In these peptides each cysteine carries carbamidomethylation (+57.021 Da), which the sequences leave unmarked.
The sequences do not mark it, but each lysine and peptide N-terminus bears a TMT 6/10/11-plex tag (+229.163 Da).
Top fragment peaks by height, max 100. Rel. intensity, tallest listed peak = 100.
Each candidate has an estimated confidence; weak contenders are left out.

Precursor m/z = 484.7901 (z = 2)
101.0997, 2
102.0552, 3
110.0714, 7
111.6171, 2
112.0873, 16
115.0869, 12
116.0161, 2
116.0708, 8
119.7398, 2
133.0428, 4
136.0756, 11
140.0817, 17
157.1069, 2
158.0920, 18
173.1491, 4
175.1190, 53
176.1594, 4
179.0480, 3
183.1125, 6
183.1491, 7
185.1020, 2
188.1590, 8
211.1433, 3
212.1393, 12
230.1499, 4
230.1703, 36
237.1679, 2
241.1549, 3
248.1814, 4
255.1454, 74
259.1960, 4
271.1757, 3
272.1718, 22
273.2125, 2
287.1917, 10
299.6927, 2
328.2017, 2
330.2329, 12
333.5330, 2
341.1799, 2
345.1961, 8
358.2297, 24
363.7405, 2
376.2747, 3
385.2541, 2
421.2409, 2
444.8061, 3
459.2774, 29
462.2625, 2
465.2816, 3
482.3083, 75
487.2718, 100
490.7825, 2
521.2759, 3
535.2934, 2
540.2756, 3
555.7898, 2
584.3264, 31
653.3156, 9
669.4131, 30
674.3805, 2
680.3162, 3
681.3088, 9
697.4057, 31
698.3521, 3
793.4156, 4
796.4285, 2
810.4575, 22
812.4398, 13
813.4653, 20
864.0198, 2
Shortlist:
  GAEPLPR, probability 0.98
Mass error: +0.3 ppm
Bond coverage: 6 of 6
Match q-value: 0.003
From protein: Wee1-like protein kinase (WEE1, P30291)
Peptide ends: one end was not made by the enzyme
Order not fixed by the main ion series: none
Assignments: {"b3": 487.2718, "y4": 482.3083, "y2-NH3": 255.1454, "y1": 175.1190, "intact tag": 230.1703, "b5": 697.4057, "b4": 584.3264, "a5": 669.4131, "a3": 459.2774, "b2": 358.2297, "y2": 272.1718, "y1-NH3": 158.0920, "R-NH3 immonium": 112.0873, "a2": 330.2329, "b1": 287.1917, "PL-CO internal": 183.1491, "a1": 259.1960, "PL internal": 211.1433, "y4-NH3": 465.2816, "E immonium": 102.0552, "y3": 385.2541, "y1-H2O": 157.1069}

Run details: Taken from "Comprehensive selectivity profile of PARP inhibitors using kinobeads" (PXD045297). Organism(s): Homo sapiens. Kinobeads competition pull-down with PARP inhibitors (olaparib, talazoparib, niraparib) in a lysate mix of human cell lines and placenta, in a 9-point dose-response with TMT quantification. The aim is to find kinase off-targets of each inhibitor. Sample conditions: material: lysate mix of HEK293, K-562, HepG2 cells and placenta; method: kinobeads pull-down, TMT labelled. The proteins were cleaved with trypsin.